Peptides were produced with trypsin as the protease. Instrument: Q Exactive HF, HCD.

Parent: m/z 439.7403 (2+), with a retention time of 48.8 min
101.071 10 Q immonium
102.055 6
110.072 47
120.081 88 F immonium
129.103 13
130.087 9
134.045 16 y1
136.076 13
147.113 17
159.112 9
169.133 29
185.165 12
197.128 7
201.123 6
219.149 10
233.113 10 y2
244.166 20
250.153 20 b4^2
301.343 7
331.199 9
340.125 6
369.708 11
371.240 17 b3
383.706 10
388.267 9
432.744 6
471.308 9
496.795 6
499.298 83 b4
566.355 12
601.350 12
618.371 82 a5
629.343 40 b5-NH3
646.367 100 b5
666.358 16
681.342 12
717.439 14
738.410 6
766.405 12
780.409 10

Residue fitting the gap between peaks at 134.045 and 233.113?
The residue matching the gap of 99.068 is valine (V), residue mass 99.068.

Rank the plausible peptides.
* RTIQFVD	90%

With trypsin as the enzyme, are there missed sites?
1, located after R1.

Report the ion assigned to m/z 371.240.
m/z 371.240 is assigned as b3, that is, the first 3 residues (RTI), charge 1+.